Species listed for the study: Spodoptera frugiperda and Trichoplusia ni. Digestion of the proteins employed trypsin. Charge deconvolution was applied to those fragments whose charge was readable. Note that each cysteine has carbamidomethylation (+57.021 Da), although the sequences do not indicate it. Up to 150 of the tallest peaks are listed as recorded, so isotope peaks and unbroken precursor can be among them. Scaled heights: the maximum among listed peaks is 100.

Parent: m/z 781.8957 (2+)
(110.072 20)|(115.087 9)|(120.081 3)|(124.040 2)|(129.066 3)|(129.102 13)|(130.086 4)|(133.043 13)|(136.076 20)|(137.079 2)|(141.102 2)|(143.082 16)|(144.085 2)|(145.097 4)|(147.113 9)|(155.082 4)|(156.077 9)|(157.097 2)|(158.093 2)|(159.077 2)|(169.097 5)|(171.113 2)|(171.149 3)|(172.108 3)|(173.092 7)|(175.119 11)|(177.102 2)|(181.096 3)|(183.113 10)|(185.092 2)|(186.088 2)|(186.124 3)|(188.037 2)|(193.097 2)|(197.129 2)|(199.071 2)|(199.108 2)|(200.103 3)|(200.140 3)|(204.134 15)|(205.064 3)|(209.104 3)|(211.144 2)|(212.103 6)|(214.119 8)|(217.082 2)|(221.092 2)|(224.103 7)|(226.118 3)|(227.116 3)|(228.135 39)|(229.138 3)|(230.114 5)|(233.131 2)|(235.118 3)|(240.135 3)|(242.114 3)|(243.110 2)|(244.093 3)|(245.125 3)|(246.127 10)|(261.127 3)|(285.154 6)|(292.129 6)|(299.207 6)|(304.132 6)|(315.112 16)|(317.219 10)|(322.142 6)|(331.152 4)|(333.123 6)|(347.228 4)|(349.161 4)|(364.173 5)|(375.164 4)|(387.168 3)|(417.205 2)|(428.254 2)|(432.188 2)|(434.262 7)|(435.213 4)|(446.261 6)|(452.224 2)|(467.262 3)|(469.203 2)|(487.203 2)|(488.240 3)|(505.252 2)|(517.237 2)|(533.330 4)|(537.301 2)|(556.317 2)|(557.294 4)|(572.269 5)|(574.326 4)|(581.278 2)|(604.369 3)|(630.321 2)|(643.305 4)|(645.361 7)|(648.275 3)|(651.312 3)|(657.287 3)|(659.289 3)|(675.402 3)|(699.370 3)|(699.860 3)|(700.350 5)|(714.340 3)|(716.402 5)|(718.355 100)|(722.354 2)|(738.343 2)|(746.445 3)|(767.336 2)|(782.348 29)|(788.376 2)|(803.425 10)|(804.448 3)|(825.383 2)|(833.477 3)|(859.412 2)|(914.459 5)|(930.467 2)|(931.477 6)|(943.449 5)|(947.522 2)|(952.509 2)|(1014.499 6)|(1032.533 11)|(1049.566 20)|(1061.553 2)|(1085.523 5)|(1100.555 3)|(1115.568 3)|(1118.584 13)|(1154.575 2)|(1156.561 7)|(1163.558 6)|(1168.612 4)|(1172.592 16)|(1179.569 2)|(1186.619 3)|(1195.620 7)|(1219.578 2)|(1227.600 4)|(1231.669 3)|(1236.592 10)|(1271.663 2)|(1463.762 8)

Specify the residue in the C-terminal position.
K, lysine.

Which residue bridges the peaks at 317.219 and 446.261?
The observed gap, 129.042, agrees with the residue mass of glutamate (E), 129.043.

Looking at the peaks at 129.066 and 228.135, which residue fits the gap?
Here the gap is 99.069, a match for valine (V) with its residue mass of 99.068.

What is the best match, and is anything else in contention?
* AGVVGM[+15.9949]TQSAAQELGK (99%)

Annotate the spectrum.
b2 129.066 | y1-H2O 129.102 | y1-NH3 130.086 | y1 147.113 | y2-H2O 186.124 | a3 200.140 | y2 204.134 | internal SAA-H2O 212.103 | b3 228.135 | b3 isotope 229.138 | internal SAA 230.114 | y3-H2O 299.207 | internal VGM[+15.9949] 304.132 | y3 317.219 | y4-H2O 428.254 | y4 446.261 | b6-CH4SO 467.262 | y5-NH3 557.294 | y11-H2O^2+ 581.278 | y6 645.361 | y7-NH3 699.370 | y8 803.425 | y9-NH3 914.459 | y9 931.477 | y10 1032.533 | y11-CH4SO 1115.568 | y12-CH4SO 1172.592 | y11 1179.569 | y12 1236.592 | y13-CH4SO 1271.663

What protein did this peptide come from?
(3R)-3-hydroxyacyl-CoA dehydrogenase (LOC118262873, A0A2H1WGJ6, Spodoptera frugiperda), residues 169 to 184.

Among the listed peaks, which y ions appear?
y1, y2, y3, y4, y6, y8, y9, y10, y11 and y12.

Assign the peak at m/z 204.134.
The signal at m/z 204.134 corresponds to y2, namely the last 2 residues (GK), charge 1+.

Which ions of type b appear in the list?
b2 and b3.